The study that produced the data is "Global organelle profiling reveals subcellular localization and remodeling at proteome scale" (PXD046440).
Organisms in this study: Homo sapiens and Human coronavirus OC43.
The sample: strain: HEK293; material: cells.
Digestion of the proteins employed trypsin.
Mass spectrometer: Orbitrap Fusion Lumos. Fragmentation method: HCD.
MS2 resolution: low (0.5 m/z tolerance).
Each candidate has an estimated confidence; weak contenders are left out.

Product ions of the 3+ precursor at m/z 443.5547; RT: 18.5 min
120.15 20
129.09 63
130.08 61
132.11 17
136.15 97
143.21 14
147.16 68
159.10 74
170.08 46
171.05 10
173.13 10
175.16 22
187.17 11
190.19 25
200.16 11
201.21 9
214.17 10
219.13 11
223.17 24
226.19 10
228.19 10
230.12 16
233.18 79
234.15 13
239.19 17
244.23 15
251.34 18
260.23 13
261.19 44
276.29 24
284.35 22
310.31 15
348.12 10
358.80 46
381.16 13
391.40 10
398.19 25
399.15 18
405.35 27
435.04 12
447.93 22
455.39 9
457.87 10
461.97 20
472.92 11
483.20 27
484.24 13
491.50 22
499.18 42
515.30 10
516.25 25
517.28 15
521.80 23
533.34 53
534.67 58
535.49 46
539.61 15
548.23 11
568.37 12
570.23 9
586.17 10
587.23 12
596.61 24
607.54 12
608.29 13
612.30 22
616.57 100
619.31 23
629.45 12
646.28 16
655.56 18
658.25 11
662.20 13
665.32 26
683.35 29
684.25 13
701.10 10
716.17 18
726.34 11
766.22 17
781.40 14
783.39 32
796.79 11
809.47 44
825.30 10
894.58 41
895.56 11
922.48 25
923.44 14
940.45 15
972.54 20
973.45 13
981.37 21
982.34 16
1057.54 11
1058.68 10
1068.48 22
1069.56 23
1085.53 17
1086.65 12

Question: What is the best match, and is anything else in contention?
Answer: PYSSSDREFLK (high, 99%)

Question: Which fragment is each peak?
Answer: imm(F) at 120.15, y1-H2O at 129.09, imm(Y) at 136.15, y1 at 147.16, a2 at 233.18, y2 at 260.23, b2 at 261.19, b3 at 348.12, y7++ at 447.93, b8++ at 461.97, y8++ at 491.50, y9++ at 534.67, y10++ at 616.57, y7 at 894.58, y7 isotope at 895.56, b8 at 922.48, b8 isotope at 923.44, y9 at 1068.48, b9 at 1069.56

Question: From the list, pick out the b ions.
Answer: b2, b3, b8 and b9.

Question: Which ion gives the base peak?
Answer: m/z 616.57 represents y10++, namely the last 10 residues (YSSSDREFLK), charge 2+.

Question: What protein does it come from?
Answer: Alpha-tubulin N-acetyltransferase 1 (ATAT1, Q5SQI0, Homo sapiens), residues 234 to 244.

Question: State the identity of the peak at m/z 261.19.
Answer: That's b2 at m/z 261.19, in other words the first 2 residues (PY), charge 1+.